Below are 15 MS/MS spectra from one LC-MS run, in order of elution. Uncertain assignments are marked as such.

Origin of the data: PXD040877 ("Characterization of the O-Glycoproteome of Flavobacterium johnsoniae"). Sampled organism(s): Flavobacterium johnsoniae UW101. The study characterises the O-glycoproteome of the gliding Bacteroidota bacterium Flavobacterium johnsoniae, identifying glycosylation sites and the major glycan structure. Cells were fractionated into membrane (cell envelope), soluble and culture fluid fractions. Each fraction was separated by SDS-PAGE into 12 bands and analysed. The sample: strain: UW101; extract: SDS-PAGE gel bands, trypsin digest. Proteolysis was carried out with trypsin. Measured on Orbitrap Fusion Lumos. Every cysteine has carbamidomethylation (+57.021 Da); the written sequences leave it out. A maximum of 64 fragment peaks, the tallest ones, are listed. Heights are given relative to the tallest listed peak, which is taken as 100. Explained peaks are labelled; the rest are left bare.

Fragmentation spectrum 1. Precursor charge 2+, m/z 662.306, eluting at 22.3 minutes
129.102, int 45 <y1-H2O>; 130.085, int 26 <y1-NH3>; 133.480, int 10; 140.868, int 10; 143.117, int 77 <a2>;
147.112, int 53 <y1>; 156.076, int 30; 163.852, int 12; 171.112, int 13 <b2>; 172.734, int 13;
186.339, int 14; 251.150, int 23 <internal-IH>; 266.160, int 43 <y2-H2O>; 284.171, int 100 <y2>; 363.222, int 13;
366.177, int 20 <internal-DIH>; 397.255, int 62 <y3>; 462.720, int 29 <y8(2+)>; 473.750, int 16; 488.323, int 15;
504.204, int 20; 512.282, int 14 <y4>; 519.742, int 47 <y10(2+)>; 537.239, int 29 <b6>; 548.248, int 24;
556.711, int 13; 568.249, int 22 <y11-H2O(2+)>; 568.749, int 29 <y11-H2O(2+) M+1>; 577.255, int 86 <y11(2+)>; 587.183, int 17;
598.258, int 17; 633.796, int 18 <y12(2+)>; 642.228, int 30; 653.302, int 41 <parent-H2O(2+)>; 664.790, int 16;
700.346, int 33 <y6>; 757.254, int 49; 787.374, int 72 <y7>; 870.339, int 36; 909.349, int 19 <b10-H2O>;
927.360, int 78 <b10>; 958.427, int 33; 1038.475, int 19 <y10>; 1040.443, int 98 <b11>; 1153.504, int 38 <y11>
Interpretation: GLN[Deamidated]GGHSGMDIHK (almost certain)
Intensity explained: 74%
Protein match: Cytosol non-specific dipeptidase (Fjoh_2400, A5FH86)

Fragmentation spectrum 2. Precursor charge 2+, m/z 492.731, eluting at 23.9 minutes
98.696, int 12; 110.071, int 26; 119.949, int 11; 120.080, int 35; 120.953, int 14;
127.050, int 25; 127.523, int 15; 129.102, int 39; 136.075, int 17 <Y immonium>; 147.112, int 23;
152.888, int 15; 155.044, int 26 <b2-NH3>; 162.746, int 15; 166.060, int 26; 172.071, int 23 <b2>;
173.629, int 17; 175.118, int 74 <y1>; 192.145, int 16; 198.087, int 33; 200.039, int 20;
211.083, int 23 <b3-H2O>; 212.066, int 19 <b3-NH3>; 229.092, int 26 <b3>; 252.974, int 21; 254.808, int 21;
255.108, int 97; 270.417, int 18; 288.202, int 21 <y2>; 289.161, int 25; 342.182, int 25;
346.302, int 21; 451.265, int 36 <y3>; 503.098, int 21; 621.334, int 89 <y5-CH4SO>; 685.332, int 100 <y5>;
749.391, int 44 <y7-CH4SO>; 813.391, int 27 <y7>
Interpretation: GNGASM[Oxidation]YIR (almost certain)
Intensity explained: 47%
Protein match: Branched-chain-amino-acid aminotransferase (Fjoh_4770, A5FAK5)

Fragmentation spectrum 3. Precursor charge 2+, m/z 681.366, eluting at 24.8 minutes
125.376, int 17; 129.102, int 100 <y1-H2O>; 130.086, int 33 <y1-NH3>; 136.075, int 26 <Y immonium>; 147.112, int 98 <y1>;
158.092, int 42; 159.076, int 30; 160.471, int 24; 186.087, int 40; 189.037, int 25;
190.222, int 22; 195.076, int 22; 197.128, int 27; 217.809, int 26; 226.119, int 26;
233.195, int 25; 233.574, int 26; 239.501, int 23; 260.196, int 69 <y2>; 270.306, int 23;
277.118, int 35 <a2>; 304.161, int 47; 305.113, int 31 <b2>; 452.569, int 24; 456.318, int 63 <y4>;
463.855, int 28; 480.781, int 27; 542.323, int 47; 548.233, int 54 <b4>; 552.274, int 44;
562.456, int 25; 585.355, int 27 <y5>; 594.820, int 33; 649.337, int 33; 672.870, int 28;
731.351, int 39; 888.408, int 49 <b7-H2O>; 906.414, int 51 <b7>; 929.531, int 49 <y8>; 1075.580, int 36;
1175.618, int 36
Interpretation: [Delta:H(2)C(2)]-YDKDTKEPVIK (highly likely)
Intensity explained: 45%
Protein match: Small ribosomal subunit protein uS8 (rpsH, A5FN07)

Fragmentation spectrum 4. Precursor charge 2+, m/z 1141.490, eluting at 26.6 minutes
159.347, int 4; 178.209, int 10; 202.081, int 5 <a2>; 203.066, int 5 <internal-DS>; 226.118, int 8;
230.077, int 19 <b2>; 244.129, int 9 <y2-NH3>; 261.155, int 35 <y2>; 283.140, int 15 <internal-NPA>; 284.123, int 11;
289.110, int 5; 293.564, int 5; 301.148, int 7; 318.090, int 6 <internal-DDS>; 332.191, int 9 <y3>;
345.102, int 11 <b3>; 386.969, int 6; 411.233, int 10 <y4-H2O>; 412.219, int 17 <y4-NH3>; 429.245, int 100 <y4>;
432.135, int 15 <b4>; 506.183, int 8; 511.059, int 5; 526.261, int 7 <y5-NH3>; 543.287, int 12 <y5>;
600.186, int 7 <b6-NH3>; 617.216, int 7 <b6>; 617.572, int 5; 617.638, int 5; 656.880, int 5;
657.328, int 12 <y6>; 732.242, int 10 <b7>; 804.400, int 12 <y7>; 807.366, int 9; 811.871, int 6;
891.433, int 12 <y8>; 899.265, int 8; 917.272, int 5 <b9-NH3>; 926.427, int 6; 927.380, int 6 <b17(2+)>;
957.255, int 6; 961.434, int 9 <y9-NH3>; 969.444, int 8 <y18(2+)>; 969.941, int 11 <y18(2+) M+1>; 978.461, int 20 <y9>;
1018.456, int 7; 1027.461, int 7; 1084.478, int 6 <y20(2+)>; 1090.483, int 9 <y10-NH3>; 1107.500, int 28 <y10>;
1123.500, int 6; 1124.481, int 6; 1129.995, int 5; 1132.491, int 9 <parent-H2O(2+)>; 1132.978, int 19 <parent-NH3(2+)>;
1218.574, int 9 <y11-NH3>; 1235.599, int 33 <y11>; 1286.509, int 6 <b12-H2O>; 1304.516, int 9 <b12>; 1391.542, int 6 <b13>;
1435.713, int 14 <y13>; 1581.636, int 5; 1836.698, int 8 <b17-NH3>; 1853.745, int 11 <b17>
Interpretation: NDDSGQDDSLKESSFNNPANK (almost certain)
Intensity explained: 78%
Protein match: ATPase AAA-2 domain protein (Fjoh_2583, A5FGR7)
Peptide ends: one end was not made by the enzyme

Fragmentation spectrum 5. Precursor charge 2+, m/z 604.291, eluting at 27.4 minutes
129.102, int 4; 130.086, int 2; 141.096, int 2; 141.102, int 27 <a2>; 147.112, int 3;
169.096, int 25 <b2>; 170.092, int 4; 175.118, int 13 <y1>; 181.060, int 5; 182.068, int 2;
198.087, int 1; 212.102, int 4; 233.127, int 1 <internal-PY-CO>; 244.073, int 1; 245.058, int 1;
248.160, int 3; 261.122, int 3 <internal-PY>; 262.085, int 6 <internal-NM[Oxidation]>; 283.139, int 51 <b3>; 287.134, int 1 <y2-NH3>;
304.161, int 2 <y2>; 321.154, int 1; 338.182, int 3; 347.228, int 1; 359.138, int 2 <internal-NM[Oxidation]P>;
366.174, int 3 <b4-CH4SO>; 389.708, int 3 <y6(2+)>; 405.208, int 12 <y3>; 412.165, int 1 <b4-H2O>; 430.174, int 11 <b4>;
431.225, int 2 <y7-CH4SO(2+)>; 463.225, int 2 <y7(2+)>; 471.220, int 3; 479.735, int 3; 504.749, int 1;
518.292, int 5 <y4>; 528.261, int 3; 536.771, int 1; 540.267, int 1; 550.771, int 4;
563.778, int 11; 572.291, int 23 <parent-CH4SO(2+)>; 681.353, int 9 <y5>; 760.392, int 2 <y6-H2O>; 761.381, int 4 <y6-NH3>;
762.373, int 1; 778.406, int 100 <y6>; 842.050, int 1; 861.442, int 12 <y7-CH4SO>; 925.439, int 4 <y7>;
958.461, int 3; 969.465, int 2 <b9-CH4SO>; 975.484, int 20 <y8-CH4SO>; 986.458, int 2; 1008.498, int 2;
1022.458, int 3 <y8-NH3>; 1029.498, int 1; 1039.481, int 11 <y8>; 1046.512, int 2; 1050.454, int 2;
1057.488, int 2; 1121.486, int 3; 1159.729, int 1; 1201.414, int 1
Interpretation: [Delta:H(2)C(2)]-AANM[Oxidation]PYITER (highly likely)
Intensity explained: 80%
Protein match: Small ribosomal subunit protein uS2 (rpsB, A5FJG9)

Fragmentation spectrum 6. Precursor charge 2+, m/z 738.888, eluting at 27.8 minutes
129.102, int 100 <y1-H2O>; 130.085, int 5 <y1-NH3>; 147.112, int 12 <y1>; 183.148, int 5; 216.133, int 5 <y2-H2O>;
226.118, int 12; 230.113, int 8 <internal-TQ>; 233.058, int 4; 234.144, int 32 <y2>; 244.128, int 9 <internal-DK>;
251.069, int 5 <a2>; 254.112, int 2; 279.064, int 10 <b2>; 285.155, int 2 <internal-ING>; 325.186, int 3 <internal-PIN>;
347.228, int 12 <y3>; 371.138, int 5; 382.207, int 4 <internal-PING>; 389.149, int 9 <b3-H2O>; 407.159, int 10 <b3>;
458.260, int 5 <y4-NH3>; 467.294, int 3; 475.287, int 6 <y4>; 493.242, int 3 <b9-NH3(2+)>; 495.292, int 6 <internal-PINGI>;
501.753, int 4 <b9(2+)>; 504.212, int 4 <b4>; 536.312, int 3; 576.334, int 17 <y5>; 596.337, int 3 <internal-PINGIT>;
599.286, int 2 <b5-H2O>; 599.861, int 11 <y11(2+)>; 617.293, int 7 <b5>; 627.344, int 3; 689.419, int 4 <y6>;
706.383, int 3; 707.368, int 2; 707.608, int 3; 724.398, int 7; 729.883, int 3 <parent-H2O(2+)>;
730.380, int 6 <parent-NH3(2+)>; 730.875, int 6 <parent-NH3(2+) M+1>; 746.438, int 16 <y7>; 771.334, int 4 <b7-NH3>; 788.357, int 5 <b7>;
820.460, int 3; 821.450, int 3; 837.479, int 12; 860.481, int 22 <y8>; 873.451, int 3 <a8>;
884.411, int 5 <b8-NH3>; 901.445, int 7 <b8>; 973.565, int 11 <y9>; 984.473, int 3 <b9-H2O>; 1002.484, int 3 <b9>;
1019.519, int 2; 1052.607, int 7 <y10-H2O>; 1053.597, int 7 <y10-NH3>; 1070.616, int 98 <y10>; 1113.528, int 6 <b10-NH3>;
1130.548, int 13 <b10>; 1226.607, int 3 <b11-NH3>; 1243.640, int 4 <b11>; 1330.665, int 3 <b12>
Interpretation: M[Dioxidation]DKPINGITQISK (more likely than not)

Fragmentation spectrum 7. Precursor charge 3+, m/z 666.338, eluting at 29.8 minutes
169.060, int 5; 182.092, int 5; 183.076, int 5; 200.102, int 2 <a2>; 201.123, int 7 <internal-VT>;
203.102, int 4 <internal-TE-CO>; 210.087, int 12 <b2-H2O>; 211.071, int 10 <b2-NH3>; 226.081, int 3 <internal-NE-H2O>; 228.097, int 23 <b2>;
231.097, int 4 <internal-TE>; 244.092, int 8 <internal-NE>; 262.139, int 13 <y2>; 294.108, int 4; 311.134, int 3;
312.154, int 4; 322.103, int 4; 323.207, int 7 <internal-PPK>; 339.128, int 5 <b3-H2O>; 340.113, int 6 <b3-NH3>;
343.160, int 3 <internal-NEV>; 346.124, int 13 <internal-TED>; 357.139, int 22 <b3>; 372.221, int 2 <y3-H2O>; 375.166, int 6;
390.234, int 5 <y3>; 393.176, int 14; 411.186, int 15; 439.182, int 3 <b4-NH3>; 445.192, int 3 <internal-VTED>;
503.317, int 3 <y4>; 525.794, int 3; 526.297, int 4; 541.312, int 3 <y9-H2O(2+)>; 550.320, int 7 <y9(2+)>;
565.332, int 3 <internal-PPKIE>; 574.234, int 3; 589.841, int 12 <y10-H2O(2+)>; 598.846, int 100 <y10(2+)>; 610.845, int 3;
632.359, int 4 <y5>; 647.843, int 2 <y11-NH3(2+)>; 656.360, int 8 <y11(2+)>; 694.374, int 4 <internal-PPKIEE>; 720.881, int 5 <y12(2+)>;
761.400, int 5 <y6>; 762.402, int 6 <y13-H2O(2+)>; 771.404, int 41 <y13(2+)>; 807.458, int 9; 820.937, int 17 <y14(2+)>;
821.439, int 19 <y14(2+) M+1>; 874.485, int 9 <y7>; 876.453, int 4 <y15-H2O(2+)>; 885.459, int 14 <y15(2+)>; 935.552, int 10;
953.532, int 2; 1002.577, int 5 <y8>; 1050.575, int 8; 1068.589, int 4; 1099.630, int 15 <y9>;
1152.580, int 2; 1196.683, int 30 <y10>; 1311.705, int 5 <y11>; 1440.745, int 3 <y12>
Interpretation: [Acetyl]-ANEVTEDPPKIEELKDK (about even)

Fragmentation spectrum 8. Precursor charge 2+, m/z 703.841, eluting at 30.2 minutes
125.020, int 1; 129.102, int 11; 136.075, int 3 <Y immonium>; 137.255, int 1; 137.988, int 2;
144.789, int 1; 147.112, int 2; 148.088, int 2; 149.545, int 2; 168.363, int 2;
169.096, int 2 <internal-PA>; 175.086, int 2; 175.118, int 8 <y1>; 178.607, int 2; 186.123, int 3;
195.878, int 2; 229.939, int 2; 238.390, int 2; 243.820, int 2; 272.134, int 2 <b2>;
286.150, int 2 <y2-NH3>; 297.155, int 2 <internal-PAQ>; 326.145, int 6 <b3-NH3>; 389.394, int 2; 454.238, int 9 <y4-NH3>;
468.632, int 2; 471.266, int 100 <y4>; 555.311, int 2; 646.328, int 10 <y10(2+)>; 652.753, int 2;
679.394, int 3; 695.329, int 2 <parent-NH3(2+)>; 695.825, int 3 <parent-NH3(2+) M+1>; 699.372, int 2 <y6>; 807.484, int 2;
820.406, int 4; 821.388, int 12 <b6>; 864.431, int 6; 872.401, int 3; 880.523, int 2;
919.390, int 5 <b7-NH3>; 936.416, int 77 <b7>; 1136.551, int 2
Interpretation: DRAYW[Oxidation]LDPAQR (more likely than not)

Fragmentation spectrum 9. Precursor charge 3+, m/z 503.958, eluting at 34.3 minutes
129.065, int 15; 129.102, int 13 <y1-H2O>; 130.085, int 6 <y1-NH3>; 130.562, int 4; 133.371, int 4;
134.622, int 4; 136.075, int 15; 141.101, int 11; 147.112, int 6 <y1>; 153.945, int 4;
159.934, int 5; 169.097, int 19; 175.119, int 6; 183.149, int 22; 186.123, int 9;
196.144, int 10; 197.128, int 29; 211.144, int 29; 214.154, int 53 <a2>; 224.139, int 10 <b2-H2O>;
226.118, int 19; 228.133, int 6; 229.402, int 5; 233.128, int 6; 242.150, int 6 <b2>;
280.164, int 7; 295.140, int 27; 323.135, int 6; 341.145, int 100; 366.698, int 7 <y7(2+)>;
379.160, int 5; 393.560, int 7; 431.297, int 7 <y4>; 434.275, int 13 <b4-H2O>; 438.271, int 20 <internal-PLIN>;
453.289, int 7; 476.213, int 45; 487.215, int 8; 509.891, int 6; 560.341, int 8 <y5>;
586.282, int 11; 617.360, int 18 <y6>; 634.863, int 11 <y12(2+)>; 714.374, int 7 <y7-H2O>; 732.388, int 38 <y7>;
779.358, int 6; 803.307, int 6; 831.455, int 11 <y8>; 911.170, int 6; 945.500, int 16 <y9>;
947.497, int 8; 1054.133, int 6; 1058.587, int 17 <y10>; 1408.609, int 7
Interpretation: QIPLINVN[Deamidated]GEGKVK (almost certain)
Intensity explained: 35%
Protein match: DUF541 domain-containing protein (Fjoh_4501, A5FBC4)

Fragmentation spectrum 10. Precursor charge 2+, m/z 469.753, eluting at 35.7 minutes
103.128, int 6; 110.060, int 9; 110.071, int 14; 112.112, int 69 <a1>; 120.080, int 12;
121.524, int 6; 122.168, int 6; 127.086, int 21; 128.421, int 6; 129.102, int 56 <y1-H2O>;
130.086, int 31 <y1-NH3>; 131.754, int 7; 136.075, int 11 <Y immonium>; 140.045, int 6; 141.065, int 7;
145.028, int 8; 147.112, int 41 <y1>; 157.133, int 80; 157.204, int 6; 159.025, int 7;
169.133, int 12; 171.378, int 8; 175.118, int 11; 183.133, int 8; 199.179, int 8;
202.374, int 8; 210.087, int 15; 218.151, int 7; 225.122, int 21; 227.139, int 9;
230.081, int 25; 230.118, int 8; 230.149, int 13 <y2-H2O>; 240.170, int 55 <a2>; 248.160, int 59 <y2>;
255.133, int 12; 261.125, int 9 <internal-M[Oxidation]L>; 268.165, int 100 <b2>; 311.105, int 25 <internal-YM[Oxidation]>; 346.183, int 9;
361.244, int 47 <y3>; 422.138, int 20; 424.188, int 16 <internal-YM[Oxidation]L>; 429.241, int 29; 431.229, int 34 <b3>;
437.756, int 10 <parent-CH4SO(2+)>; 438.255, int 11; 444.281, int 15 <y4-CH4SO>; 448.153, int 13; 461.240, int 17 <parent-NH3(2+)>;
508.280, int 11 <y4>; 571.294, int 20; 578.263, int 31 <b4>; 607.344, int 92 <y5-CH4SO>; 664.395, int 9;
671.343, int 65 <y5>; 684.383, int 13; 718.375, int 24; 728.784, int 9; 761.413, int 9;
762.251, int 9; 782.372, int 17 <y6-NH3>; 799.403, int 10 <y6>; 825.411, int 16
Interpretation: [Delta:H(2)C(2)]-IQYM[Oxidation]LTK (highly likely)
Intensity explained: 61%
Protein match: 3-hydroxyacyl-CoA dehydrogenase, NAD-binding (Fjoh_4753, A5FAL7)

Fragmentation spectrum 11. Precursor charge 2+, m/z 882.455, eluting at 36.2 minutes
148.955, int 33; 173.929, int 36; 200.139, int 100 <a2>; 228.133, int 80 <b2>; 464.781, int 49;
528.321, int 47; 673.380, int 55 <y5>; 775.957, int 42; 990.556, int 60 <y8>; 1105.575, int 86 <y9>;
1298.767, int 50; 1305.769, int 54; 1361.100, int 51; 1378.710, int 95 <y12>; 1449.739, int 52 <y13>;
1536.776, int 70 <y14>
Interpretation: NLSASSVDFAVRPW[Oxidation]AK (less likely)

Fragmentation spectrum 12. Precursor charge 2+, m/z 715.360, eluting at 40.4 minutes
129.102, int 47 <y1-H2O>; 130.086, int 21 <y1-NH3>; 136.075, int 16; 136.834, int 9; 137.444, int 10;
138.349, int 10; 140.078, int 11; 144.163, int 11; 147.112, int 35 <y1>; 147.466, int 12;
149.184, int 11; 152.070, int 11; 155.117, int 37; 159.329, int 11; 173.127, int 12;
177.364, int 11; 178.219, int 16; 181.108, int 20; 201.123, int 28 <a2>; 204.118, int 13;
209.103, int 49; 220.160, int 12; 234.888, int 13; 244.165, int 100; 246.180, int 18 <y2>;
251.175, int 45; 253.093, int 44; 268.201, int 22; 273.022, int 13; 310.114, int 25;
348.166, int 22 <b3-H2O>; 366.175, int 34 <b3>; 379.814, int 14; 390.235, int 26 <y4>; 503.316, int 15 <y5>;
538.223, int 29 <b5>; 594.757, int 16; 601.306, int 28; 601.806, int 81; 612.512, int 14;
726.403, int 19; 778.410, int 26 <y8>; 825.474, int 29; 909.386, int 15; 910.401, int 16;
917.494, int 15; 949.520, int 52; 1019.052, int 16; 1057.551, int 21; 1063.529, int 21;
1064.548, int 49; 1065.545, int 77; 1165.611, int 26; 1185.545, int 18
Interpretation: DLHDGLGSMLSGVK picked at isotope +1 (almost certain)
Intensity explained: 22%
Protein match: histidine kinase (Fjoh_0560, A5FMH3)

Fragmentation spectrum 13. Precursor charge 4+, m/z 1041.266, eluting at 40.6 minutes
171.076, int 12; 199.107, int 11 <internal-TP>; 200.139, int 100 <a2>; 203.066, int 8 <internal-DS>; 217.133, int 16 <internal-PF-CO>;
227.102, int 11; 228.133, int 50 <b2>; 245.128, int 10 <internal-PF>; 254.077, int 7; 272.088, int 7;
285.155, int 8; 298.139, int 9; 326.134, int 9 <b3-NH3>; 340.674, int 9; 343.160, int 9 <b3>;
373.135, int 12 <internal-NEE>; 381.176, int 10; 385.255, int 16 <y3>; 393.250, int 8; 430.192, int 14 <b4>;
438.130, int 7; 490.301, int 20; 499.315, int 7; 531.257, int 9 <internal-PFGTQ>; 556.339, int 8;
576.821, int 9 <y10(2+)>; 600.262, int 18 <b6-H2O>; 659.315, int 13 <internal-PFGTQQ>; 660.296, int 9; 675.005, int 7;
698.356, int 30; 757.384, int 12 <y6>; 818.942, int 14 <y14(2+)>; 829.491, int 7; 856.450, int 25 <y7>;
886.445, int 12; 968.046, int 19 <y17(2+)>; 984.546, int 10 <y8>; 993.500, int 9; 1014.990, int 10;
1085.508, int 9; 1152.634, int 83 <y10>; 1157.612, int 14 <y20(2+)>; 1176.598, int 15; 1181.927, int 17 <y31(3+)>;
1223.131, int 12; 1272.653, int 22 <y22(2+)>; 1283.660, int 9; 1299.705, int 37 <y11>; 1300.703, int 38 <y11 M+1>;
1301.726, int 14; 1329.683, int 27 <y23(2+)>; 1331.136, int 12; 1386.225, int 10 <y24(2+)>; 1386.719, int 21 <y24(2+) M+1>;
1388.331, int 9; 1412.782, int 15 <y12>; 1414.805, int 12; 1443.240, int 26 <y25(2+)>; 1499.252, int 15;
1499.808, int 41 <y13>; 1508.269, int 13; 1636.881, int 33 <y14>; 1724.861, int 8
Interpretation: NIDSSTPFGTQQNLNTESYEGIKHSIFPAKVNEELPR picked at isotope +1 (almost certain)
Intensity explained: 70%
Protein match: Ferredoxin-dependent glutamate synthase (Fjoh_2409, A5FH79)

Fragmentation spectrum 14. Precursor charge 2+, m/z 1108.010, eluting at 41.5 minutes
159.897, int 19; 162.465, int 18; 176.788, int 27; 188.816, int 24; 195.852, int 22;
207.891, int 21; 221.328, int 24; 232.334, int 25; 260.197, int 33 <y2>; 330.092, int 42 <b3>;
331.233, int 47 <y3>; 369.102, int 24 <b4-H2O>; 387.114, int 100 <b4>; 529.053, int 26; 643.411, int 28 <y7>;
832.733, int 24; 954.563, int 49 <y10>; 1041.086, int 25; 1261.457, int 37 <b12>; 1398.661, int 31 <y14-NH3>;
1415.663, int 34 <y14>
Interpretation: [Acetyl]-DGDGVADKDDACPDVAGLAALK (about even)

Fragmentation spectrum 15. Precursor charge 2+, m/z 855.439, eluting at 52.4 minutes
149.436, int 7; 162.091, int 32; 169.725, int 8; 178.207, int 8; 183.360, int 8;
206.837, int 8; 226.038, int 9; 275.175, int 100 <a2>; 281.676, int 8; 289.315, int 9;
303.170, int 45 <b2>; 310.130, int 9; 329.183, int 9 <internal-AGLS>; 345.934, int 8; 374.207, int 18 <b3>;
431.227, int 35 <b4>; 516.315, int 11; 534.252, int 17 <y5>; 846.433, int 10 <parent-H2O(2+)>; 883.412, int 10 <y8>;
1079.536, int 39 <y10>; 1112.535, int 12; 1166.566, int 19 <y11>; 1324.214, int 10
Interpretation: [Delta:H(2)C(2)]-LYAGLSPVTFTSADNK (about even)